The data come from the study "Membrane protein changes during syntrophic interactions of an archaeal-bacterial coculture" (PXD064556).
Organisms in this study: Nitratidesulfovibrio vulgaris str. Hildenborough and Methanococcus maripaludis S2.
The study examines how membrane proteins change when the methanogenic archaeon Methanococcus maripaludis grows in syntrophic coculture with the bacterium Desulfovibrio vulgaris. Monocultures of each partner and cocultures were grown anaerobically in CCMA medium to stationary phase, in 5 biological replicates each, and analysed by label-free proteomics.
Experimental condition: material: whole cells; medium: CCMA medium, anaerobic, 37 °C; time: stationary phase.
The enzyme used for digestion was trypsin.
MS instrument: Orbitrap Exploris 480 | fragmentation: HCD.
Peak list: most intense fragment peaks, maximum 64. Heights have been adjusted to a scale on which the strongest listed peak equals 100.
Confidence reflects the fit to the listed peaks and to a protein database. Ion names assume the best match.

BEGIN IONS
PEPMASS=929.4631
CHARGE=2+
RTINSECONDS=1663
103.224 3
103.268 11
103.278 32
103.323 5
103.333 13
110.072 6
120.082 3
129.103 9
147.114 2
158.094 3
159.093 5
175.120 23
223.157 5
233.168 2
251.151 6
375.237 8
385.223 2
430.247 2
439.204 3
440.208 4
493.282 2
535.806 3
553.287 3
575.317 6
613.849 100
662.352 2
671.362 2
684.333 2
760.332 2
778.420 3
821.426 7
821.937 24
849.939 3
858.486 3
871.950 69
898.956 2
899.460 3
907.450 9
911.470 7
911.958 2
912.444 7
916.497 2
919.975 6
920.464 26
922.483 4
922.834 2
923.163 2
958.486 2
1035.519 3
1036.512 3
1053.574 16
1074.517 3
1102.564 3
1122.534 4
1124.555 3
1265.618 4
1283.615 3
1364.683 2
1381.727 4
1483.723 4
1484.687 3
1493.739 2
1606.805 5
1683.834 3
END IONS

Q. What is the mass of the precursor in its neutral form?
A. 1856.912 Da [(m/z − 1.00728) × 2].

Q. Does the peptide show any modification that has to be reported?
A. No, there is none to report.

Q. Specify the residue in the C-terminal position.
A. Arginine (R).

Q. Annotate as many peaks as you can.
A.
175.12 y1
375.24 y3
575.32 y5
535.81 y9²⁺
613.85 y11²⁺
671.36 y12²⁺
821.43 y15²⁺
871.95 y16²⁺
1283.62 b12
158.09 y1-NH3
1053.57 y9-NH3
662.35 y12-H2O²⁺
920.46 precursor-H2O²⁺
159.09 immonium W

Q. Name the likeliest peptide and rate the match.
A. DTGWGDGVPLREAETVR (confidence 99%)

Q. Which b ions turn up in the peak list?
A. b12.